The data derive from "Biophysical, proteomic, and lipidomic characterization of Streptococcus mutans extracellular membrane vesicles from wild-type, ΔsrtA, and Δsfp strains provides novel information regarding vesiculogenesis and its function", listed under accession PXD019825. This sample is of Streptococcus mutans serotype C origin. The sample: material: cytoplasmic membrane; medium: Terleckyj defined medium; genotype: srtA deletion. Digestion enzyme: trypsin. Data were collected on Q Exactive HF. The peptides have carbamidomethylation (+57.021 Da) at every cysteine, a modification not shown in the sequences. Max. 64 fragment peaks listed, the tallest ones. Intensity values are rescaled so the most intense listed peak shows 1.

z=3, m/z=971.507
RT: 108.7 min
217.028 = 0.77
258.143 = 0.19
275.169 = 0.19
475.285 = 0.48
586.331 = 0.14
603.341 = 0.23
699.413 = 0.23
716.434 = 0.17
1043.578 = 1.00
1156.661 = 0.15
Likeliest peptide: MKVNILMSTYNGQEFIAQQIQSIQK (0.90)
Calculated mass: 2911.4936 Da
Explained intensity: 78%
Cleavages seen: 8 of 24
Annotated peaks: 258.143 (y2-NH3); 275.169 (y2); 475.285 (y4); 586.331 (b5); 603.341 (y5); 699.413 (b6); 716.434 (y6); 1043.578 (y9); 1156.661 (y10)